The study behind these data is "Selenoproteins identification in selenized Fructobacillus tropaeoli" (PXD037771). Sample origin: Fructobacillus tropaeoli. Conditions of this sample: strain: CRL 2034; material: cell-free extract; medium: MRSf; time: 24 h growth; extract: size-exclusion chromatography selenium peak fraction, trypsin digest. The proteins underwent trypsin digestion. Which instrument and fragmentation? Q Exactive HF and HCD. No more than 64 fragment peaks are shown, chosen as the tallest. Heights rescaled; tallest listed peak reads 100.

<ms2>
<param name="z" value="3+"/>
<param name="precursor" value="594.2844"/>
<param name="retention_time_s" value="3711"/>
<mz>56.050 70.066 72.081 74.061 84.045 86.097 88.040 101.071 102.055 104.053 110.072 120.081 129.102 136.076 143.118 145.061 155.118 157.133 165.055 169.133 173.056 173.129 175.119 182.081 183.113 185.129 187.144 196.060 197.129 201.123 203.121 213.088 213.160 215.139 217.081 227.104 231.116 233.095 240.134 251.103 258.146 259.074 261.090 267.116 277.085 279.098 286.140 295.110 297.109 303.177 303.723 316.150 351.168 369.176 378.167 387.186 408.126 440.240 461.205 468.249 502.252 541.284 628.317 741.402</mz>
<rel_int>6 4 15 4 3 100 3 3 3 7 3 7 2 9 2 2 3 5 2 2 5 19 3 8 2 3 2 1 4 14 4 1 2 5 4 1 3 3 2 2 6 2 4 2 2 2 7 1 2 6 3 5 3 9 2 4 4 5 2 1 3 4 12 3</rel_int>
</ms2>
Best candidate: DGLTVMEM(ox)FISTHGAR
Est. probability: 60%
Alternative assignments: DGLTVM(ox)EMFISTHGAR - 40%
Taxon: Fructobacillus tropaeoli
Peak annotations for the first candidate: {"72.081": "imm. V", "74.061": "imm. T", "84.045": "imm. E-H2O", "86.097": "imm. L/I", "88.040": "a1", "102.055": "imm. E", "104.053": "imm. M", "110.072": "imm. H", "120.081": "imm. F", "145.061": "a2", "173.056": "b2", "173.129": "internal TV-CO", "175.119": "y1", "183.113": "internal TV-H2O", "187.144": "internal LT-CO", "197.129": "internal LT-H2O", "201.123": "internal TV", "203.121": "internal VM-CO", "215.139": "internal LT", "231.116": "internal VM", "233.095": "internal ME-CO", "258.146": "a3", "259.074": "internal EM(ox)-H2O", "261.090": "internal ME", "267.116": "internal M(ox)F-CO", "277.085": "internal EM(ox)", "286.140": "b3", "295.110": "internal M(ox)F", "303.177": "y3", "369.176": "b4-H2O", "387.186": "b4", "408.126": "internal MEM(ox)", "440.240": "y4", "461.205": "internal TVME", "468.249": "b5-H2O", "541.284": "y5", "628.317": "y6", "741.402": "y7"}